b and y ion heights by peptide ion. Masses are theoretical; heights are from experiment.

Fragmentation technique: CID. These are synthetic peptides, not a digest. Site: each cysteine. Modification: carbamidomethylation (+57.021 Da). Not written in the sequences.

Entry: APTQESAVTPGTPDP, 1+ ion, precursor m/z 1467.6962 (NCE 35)
1070.500   1 [y11]
1039.505   46 [b11]
941.457   2 [y10]
854.425   1 [y9]
784.384   52 [b8]
783.388   12 [y8]
685.315   10 [b7]
684.320   100 [y7]
614.278   3 [b6]
527.246   2 [b5]
429.198   1 [y4]

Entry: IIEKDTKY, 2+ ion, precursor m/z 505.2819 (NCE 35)
896.472   10 [y7]
828.483   48 [b7]
783.388   100 [y6]
700.388   14 [b6]
654.346   20 [y5]
599.340   92 [b5]
526.251   9 [y4]
484.313   10 [b4]
448.740   24 [y7^2+]
414.745   38 [b7^2+]
411.224   71 [y3]
392.198   10 [y6^2+]
356.218   8 [b3]
350.697   2 [b6^2+]
310.176   8 [y2]
242.660   1 [b4^2+]
227.175   31 [b2]
182.081   40 [y1]

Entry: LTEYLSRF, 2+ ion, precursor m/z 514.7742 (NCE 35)
915.457   10 [y7]
863.462   60 [b7]
814.409   100 [y6]
707.361   6 [b6]
685.367   60 [y5]
620.329   22 [b5]
522.303   46 [y4]
507.245   20 [b4]
458.232   10 [y7^2+]
432.235   76 [b7^2+]
409.219   69 [y3]
407.708   6 [y6^2+]
344.182   10 [b3]
343.187   1 [y5^2+]
322.187   22 [y2]
261.655   2 [y4^2+]
215.139   32 [b2]
166.086   26 [y1]

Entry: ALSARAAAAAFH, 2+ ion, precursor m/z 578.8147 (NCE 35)
1001.553   100 [b11]
972.501   3 [y10]
854.484   43 [b10]
783.447   15 [b9]
712.410   8 [b8]
658.331   2 [y7]
641.373   5 [b7]
570.336   10 [b6]
543.296   2 [y11^2+]
516.257   4 [y5]
499.299   2 [b5]
486.754   7 [y10^2+]
445.219   5 [y4]
443.238   2 [y9^2+]
427.746   2 [b10^2+]
392.227   2 [b9^2+]
374.182   6 [y3]
303.145   12 [y2]
285.672   6 [b6^2+]

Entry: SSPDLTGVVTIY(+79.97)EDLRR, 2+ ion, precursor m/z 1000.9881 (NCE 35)
1826.905   9 [y15]
1729.852   2 [y14]
1614.825   3 [y13]
1557.672   6 [b14]
1501.741   21 [y12]
1442.645   7 [b13]
1400.693   35 [y11]
1343.672   12 [y10]
1313.602   4 [b12]
1244.604   87 [y9]
1145.535   83 [y8]
1070.573   7 [b11]
1044.487   28 [y7]
957.489   25 [b10]
931.403   79 [y6]
913.956   35 [y15^2+]
913.932   100 [b16^2+]
865.430   35 [y14^2+]
856.441   16 [b9]
807.916   81 [y13^2+]
757.373   10 [b8]
751.374   31 [y12^2+]
700.850   29 [y11^2+]
688.374   6 [y5]
672.340   6 [y10^2+]
658.304   2 [b7]
622.805   10 [y9^2+]
601.283   8 [b6]
573.271   4 [y8^2+]
559.331   14 [y4]
500.235   3 [b5]
444.304   14 [y3]
387.151   1 [b4]
331.220   2 [y2]